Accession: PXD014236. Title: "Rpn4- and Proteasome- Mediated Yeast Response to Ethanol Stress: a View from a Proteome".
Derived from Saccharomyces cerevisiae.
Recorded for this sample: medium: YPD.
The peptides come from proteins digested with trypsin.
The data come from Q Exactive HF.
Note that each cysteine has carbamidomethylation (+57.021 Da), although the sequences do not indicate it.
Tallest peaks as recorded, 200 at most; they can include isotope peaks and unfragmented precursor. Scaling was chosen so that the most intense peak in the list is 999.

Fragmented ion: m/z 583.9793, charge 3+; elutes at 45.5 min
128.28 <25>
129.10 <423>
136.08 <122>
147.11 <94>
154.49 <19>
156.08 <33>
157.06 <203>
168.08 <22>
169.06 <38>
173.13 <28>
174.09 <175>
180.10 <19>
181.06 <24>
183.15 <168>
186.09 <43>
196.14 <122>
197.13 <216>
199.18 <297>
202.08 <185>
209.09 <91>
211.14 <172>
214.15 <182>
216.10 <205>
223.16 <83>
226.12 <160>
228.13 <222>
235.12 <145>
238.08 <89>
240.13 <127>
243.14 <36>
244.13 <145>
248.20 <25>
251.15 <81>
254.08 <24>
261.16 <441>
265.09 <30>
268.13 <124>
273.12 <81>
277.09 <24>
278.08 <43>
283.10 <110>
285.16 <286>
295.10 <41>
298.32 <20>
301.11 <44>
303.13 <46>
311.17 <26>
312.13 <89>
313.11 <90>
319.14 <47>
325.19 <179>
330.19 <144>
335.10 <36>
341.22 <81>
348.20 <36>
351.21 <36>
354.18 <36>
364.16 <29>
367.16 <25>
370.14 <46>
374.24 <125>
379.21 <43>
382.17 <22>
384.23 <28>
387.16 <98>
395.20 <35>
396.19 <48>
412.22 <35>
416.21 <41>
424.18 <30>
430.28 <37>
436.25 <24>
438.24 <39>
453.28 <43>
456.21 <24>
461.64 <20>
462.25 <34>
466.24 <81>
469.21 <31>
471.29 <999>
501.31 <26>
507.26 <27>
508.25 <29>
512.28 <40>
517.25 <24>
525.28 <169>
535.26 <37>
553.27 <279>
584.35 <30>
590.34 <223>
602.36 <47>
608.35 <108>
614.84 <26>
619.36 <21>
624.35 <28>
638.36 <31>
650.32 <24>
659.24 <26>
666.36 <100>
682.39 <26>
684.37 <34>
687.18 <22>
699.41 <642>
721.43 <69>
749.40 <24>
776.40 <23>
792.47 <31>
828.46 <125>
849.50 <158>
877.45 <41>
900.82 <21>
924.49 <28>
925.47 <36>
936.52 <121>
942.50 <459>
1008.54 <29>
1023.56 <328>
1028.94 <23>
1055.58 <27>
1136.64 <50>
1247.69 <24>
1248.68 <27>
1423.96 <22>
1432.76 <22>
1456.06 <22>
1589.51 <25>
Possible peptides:
  NSQGVQISSGALHPLNK [0.99]
Calculated mass: 1748.9169 Da; Error: -0.5 ppm; Matched intensity: 42%; Protein: Phenylalanine--tRNA ligase alpha subunit (FRS2, P15625); Position in protein: 216-232; Species: Saccharomyces cerevisiae; Neutral mass: 1748.916 Da
Peak assignments:
y1-H2O+: 129.10
y1+: 147.11
a2+: 174.09
b2+: 202.08
int SGA: 216.10
y2-H2O+: 243.14
y2-NH3+: 244.13
y2+: 261.16
int SQG: 273.12
int QGV: 285.16
int SSGA: 303.13
b3-H2O+: 312.13
b3-NH3+: 313.11
int PLN: 325.19
int VQI: 341.22
int LHP: 348.20
b4-NH3+: 370.14
y3+: 374.24
int GALH: 379.21
b4+: 387.16
int QISS: 416.21
y4-H2O+: 453.28
int HPLN: 462.25
b5-NH3+: 469.21
y4+: 471.29
y10++: 512.28
y5+: 608.35
y13++: 682.39
y6+: 721.43
y7+: 792.47
y8+: 849.50
y9+: 936.52
y10+: 1023.56
y11+: 1136.64